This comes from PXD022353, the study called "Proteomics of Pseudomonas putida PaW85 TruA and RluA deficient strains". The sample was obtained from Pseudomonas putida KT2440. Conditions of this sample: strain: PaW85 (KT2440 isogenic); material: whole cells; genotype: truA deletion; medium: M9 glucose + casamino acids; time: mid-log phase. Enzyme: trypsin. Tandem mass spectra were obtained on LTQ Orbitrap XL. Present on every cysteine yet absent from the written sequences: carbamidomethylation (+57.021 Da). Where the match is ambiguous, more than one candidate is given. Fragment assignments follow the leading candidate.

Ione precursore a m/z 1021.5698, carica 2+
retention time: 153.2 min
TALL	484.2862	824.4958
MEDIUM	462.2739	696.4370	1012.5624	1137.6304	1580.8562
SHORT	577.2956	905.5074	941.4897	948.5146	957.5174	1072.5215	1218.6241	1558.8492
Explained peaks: 462.2739 is y4 | 577.2956 is y5 | 905.5074 is y8 | 1218.6241 is y11 | 1558.8492 is y14 | 484.2862 is b4 | 696.4370 is b6 | 824.4958 is b7 | 1137.6304 is b10 | 1580.8562 is b14 | 948.5146 is b17 2+ | 1012.5624 is precursor-H2O 2+
Assignment: RVLDIVQPTDKTVDALMK [fairly high]
Modified residues: none | Calculated monoisotopic mass: 2041.1242 Da | Matched intensity: 93% | Protein's organism: Pseudomonas putida | Stretches of unproven order: R1-D4, I5-V6, P8-D10, K11-V13, A15-M17